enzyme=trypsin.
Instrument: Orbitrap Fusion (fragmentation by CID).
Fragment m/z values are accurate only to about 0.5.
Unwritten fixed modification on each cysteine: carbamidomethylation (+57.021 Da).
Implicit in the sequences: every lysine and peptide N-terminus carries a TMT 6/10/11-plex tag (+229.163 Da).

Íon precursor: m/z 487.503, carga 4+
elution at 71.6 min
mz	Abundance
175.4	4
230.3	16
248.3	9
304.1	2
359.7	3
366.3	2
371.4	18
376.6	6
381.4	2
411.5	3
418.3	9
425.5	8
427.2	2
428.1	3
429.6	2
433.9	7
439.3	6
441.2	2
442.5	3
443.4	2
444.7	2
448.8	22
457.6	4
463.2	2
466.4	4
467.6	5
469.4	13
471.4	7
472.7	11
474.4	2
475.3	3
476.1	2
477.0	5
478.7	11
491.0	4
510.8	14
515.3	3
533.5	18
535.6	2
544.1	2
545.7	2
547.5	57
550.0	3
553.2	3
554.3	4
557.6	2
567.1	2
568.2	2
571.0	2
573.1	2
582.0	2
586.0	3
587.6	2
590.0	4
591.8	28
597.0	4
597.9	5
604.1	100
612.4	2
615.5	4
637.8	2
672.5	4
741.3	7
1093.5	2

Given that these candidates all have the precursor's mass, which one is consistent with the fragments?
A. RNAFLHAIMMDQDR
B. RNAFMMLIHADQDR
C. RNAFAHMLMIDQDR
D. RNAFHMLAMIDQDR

RNAFMMLIHADQDR (B). Matching the b and y ions to the spectrum gives 11 for A, 22 for B, 11 for C and 13 for D.

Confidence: 0.99
Peak identities: 418.3 is y3, 533.5 is y4, 741.3 is y6, 371.4 is y6²⁺, 550.0 is y9²⁺, 615.5 is y10²⁺, 425.5 is b5²⁺, 491.0 is b6²⁺, 1093.5 is b7, 547.5 is b7²⁺, 672.5 is b9²⁺, 448.8 is b9³⁺, 472.7 is b10³⁺, 510.8 is b11³⁺, 591.8 is b13³⁺, 604.1 is b8²⁺ or y5